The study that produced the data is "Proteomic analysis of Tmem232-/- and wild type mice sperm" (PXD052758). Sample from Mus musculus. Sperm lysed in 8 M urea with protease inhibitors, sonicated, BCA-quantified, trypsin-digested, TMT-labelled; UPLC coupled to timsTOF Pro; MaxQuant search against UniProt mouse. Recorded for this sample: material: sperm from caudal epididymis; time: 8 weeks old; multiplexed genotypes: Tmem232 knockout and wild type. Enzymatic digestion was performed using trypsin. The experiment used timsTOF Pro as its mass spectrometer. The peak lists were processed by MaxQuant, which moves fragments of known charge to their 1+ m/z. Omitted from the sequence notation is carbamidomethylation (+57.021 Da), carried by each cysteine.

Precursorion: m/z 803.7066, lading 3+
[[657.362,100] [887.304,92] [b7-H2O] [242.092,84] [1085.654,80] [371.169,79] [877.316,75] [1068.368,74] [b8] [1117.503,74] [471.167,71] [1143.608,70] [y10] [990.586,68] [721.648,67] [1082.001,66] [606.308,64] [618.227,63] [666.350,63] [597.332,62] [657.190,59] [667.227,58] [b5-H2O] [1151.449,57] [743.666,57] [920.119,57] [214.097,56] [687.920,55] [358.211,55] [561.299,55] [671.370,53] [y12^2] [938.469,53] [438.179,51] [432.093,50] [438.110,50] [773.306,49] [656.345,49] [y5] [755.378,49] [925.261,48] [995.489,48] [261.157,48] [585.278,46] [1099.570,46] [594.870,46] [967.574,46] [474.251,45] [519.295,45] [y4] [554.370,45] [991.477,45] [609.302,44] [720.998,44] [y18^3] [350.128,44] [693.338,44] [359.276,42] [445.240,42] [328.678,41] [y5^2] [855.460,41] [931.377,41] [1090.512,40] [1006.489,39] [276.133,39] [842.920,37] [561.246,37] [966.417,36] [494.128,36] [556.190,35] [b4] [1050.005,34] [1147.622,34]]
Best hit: FTCM(+15.99)EGYYVVGMSVLHCVLK, probability 90%
Chemical formula: C107H165N25O30S4
Theoretical neutral mass: 2408.1037 Da
Error: -2.4 ppm
Matched intensity: 16%
Bond coverage: 6 of 19
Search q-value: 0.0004
Protein: Membrane cofactor protein (Cd46, O88174)
Residues: 135-154
Taxon: Mus musculus
Stretches of unproven order: F1-T2, C3-M4, E5-Y8, G11-L15, C17-K20